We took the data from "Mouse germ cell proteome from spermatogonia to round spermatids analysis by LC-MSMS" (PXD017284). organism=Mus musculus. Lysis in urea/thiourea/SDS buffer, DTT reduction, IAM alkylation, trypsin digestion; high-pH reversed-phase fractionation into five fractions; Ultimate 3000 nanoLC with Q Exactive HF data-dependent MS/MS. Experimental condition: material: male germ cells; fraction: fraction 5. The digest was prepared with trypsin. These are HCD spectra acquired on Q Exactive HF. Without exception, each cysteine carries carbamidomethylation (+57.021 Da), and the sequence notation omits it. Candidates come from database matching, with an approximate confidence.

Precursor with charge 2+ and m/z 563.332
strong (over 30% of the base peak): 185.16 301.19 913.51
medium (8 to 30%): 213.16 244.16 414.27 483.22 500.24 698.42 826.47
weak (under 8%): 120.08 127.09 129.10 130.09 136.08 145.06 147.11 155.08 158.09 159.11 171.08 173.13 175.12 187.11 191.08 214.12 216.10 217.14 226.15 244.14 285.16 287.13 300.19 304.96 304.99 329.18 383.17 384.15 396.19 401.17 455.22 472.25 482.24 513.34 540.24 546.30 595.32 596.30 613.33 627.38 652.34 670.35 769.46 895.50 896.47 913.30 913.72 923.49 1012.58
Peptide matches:
1. IVSGAANVIGPK 99%
Formula: C50H88N14O15
Share of listed intensity explained: 84%
Source protein: Protein FAM3A (Fam3a, Q9D8T0)
Residues: 74-85
Organism: Mus musculus
Measured neutral mass: 1124.649 Da
Stretches of unproven order: none
Explained peaks: 127.09 (int. GP-CO), 129.10 (y1-H2O), 130.09 (y1-NH3), 145.06 (int. SG), 147.11 (y1), 155.08 (int. GP), 159.11 (int. VS-CO), 185.16 (a2), 187.11 (int. VS), 213.16 (b2), 214.12 (int. NV), 216.10 (int. SGA), 226.15 (y2-H2O), 244.16 (y2), 285.16 (int. ANV), 287.13 (int. SGAA), 300.19 (b3), 301.19 (y3), 414.27 (y4), 513.34 (y5), 595.32 (b7-H2O), 596.30 (b7-NH3), 613.33 (b7), 627.38 (y6), 698.42 (y7), 769.46 (y8), 826.47 (y9), 895.50 (y10-H2O), 896.47 (y10-NH3), 913.51 (y10), 1012.58 (y11)